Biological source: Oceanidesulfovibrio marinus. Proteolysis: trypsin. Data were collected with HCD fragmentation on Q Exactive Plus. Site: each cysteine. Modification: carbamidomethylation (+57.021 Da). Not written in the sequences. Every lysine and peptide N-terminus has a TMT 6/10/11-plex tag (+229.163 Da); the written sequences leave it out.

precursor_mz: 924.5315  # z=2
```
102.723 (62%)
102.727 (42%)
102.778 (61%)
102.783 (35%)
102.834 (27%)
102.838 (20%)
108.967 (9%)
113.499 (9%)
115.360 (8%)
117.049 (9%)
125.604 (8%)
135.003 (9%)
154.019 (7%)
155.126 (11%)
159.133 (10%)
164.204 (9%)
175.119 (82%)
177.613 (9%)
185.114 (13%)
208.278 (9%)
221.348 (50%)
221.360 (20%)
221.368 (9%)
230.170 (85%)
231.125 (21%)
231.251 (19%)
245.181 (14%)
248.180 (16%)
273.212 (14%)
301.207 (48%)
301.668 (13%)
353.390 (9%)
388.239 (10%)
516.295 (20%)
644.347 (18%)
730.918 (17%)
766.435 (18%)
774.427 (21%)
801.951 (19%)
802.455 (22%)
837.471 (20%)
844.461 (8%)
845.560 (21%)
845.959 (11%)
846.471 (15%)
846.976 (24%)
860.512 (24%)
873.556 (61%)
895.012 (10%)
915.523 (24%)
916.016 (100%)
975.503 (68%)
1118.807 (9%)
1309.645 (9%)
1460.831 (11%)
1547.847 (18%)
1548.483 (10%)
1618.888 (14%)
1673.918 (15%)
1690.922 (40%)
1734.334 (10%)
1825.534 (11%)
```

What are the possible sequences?
ASQKPAYQQAAAR - 99%

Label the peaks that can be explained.
precursor-NH3^2 at 916.02; intact tag at 230.17; y1 at 175.12; y9 at 975.50; b4 at 873.56; b1 at 301.21; precursor-H2O^2 at 915.52; b11^2 13C at 802.46; y12^2 at 774.43; a4 at 845.56; b3 at 516.30; b12^2 at 837.47; b11^2 at 801.95; y12 at 1547.85; b10^2 at 766.44; y6 at 644.35; b9^2 at 730.92; a1 at 273.21; b9 at 1460.83; b2 at 388.24

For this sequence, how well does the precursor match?
The calculated m/z equals 924.5282; accordingly, the error equals +3.5 ppm.